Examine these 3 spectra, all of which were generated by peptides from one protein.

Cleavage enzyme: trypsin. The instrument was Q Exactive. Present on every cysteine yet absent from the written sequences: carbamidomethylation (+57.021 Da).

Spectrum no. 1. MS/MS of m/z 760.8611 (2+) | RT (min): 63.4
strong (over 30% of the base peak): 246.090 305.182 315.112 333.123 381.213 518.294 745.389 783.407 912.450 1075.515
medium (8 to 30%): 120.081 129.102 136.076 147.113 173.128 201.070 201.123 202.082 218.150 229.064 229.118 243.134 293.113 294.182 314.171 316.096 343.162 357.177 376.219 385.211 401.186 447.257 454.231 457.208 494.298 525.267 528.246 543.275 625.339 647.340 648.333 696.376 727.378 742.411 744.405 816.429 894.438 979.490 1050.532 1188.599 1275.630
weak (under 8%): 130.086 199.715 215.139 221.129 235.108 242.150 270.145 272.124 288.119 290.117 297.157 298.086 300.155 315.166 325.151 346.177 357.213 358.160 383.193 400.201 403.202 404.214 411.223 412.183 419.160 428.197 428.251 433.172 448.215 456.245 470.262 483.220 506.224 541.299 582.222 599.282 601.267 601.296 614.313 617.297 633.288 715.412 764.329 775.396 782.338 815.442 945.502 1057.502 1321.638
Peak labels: 147.113 = y1 +K | 294.182 = y2 +F | 381.213 = y3 +S | 494.298 = y4 +L | 625.339 = y5 +M | 696.376 = y6 +A | 783.407 = y7 +S | 912.450 = y8 +E | 1075.515 = y9 +Y | 1188.599 = y10 +L | 1275.630 = y11 +S | 246.090 = b2 +MN | 333.123 = b3 +S | 129.102 = y1-H2O | 130.086 = y1-NH3 | 894.438 = y8-H2O | 448.215 = y8-NH3²⁺ | 1057.502 = y9-H2O | 229.064 = b2-NH3 | 315.112 = b3-H2O | 316.096 = b3-NH3 | 428.197 = b4-H2O | 173.128 = int. SL-CO | 201.123 = int. SL | 202.082 = int. NS | 235.108 = int. SF | 288.119 = int. ESA | 290.117 = int. SAM | 293.113 = int. YE | 297.157 = int. NSL-H2O | 315.166 = int. NSL | 403.202 = int. SAML | 419.160 = int. ESAM | 120.081 = imm. F | 136.076 = imm. Y
Sequence: MNSLYESAMLSFK
Confidence: 99%
Other candidates: none in contention

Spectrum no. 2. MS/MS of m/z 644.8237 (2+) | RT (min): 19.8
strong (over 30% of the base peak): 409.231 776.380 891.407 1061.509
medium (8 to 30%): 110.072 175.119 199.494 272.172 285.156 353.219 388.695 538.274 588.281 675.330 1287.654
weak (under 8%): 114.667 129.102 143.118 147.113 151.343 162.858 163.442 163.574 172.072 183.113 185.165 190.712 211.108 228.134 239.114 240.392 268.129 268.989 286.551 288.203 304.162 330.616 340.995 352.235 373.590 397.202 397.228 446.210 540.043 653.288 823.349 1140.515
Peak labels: 175.119 = y1 +R | 272.172 = y2 +P | 409.231 = y3 +H | 538.274 = y4 +E | 675.330 = y5 +H | 776.380 = y6 +T | 388.695 = y6²⁺ | 891.407 = y7 +D | 446.210 = y7²⁺ | 1061.509 = y9 +GI | 588.281 = y10²⁺ +N | 228.134 = b2 +LN | 285.156 = b3 +G | 211.108 = b2-NH3 | 268.129 = b3-NH3 | 172.072 = int. NG | 239.114 = int. TH | 110.072 = imm. H
Sequence: LNGIDTHEHPR
Confidence: 99%
Other candidates: none in contention

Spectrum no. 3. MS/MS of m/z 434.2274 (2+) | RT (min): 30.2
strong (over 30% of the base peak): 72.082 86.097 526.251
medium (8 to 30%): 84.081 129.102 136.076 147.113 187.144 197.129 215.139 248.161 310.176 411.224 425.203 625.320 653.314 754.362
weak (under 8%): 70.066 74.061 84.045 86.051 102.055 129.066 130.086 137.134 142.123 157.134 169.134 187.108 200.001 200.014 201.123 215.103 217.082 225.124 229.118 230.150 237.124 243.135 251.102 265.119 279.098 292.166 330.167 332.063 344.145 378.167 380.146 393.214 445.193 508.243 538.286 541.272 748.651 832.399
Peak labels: 147.113 = y1 +K | 310.176 = y2 +Y | 425.203 = y3 +D | 538.286 = y4 +I | 653.314 = y5 +D | 754.362 = y6 +T | 215.139 = b2 +IT | 330.167 = b3 +D | 129.102 = y1-H2O | 130.086 = y1-NH3 | 292.166 = y2-H2O | 197.129 = b2-H2O | 187.144 = a2 | 201.123 = int. DI-CO | 217.082 = int. TD | 229.118 = int. DI | 251.102 = int. DY-CO | 279.098 = int. DY | 344.145 = int. DID | 445.193 = int. TDID | 74.061 = imm. T | 84.081 = imm. K-NH3 | 86.097 = imm. L/I | 136.076 = imm. Y
Sequence: ITDIDYK
Confidence: 99%
Other candidates: none in contention

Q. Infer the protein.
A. Uracil phosphoribosyltransferase (upp, A0A0B7GS01, Treponema phagedenis).

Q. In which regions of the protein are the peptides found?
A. MNSLYESAMLSFK (30-42), ITDIDYK (154-160), LNGIDTHEHPR (313-323).

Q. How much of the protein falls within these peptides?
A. The sequence coverage is 31 of 354 residues, equal to 9%.